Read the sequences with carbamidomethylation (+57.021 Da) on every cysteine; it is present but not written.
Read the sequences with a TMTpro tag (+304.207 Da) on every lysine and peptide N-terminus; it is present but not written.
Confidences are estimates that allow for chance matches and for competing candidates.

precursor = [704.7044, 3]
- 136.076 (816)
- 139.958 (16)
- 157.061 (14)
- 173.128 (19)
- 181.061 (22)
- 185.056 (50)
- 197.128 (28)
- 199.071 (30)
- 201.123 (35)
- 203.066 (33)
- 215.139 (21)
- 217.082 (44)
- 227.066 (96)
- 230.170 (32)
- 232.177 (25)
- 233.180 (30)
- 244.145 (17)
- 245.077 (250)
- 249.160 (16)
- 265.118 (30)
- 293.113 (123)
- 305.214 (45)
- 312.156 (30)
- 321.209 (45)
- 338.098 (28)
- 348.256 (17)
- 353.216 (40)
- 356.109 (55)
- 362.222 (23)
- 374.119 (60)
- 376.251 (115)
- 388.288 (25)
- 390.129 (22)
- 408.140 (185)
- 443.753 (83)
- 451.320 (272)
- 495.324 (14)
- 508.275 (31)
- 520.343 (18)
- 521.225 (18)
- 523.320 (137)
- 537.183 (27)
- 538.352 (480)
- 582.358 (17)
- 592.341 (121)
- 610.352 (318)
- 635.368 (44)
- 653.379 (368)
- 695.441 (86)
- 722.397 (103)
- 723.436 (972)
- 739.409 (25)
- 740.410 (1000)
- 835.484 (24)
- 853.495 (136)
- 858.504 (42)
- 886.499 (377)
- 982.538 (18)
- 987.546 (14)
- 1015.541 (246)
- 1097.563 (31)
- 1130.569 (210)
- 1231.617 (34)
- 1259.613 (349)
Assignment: AFSLYEDEISDSK (high, 99%)
Elemental formula: C82[13C]14H148N16[15N]4O32; Theoretical neutral mass: 2111.0920 Da; Matched intensity: 93%; Protein: Vacuolar protein sorting-associated protein 35 (Vps35, Q9EQH3); Precursor neutral mass: 2111.091 Da; Peptide ends: one end was not made by the enzyme
What each peak is: {"136.08": "immonium Y", "173.13": "int(SL-CO)", "185.06": "int(SD-H2O)", "201.12": "int(SL)", "203.07": "int(SD)", "217.08": "int(ED-CO)", "227.07": "int(ED-H2O)", "245.08": "int(ED)", "265.12": "int(YE-CO)", "293.11": "int(YE)", "305.21": "tag ion", "348.26": "a1+", "356.11": "int(EDE-H2O)", "374.12": "int(EDE)", "376.25": "b1+", "390.13": "int(YED-H2O)", "408.14": "int(YED)", "451.32": "y1+", "495.32": "a2+", "520.34": "y2-H2O+", "521.23": "int(LYED)", "523.32": "b2+", "537.18": "int(YEDE)", "538.35": "y2+", "582.36": "a3+", "592.34": "b3-H2O+", "610.35": "b3+", "635.37": "y3-H2O+", "653.38": "y3+", "695.44": "a4+", "722.40": "y4-H2O+", "723.44": "b4+", "740.41": "y4+", "835.48": "y5-H2O+", "853.50": "y5+", "858.50": "a5+", "886.50": "b5+", "982.54": "y6+", "987.55": "a6+", "1015.54": "b6+", "1097.56": "y7+", "1130.57": "b7+", "1231.62": "a8+", "1259.61": "b8+"}

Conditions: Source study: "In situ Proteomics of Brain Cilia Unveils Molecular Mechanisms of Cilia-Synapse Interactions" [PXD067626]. The sample originates from Mus musculus. Experimental condition: extract: streptavidin-enriched biotinylated proteins; fraction: fraction 4. Digestion protease: trypsin. Ions fragmented via HCD.